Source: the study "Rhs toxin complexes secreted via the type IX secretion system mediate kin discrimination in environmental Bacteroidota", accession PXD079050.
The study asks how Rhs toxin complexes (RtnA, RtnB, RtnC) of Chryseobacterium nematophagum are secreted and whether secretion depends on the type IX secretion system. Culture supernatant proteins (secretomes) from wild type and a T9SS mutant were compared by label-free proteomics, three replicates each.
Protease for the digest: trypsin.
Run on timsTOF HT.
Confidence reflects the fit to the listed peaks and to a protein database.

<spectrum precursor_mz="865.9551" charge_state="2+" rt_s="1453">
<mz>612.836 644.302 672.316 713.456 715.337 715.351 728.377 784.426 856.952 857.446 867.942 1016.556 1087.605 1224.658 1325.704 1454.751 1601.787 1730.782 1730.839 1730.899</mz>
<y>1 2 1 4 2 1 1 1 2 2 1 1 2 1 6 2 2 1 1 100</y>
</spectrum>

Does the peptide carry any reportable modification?
No, there is none to report.

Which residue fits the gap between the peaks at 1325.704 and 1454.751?
With a residue mass of 129.043, glutamate (E) matches the gap of 129.047.

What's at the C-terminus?
Lysine, i.e. K.

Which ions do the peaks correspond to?
  713.46 y6
  1016.56 y9
  1087.61 y10
  1224.66 y11
  612.84 y11(2+)
  1325.70 y12
  1454.75 y13
  784.43 y14(2+)
  644.30 b5
  715.34 b6
  672.32 b12(2+)
  856.95 precursor-H2O(2+)
  857.45 precursor-NH3(2+)
  1730.90 precursor

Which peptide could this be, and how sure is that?
YLETHASSEPEVLKK (confidence 0.99)

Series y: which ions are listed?
y6, y9, y10, y11, y12, y13 and y14.